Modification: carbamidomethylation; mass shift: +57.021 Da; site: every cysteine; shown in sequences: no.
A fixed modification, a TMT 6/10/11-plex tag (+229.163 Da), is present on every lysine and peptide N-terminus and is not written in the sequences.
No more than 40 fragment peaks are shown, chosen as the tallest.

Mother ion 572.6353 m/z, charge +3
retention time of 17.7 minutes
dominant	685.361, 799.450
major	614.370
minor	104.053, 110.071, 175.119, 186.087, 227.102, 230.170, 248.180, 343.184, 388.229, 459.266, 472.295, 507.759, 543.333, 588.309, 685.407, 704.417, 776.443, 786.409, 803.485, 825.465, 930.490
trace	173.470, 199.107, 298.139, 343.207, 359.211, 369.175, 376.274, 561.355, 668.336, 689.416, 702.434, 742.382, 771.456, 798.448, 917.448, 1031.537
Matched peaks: 175.12 y1 +R | 388.23 y4 +AAA | 459.27 y5 +A | 588.31 y6 +E | 685.36 y7 +P | 343.18 y7^2+ | 786.41 y8 +T | 917.45 y9 +M | 359.21 b1 +E | 472.30 b2 +L | 543.33 b3 +A | 614.37 b4 +A | 685.41 b5 +A | 799.45 b6 +N | 930.49 b7 +M | 1031.54 b8 +T | 668.34 y7-NH3 | 771.46 a6 | 186.09 AN internal | 199.11 TP internal | 227.10 PE internal | 298.14 PEA internal | 369.18 PEAA internal | 104.05 immonium M | 230.17 cleaved tag
Possible sequences:
#1 ELAAANMTPEAAAAR [high, 99%]
Modifications: only the fixed ones; Precursor mass error: -2.0 ppm; Explained intensity: 85%; Backbone bonds with an ion: 12 of 14; From protein: Elongation factor G, mitochondrial (MEF1, G0SBX5); Position in protein: 571-585; Taxon: Chaetomium thermophilum; Precursor neutral mass: 1714.884 Da; Order taken from the database: none
Looks chimeric with: VVEFVHSQGQK (3+, m/z 572.66): 376.27 y1 | 561.36 y3 | 689.42 y4 | 704.42 b4 | 776.44 y5 | 803.49 b5

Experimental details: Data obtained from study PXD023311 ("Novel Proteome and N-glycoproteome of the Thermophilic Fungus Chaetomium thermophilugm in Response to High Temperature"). The sample was prepared from Thermochaetoides thermophila. Recorded for this sample: strain: CGMCC 3.17990; material: mycelium; medium: CCM medium; time: 3 days growth; temperature: 30, 50 and 55 °C mixed in one TMT set; fraction: 12. Protease for the digest: trypsin. Spectra from Q Exactive Plus, fragmentation method HCD.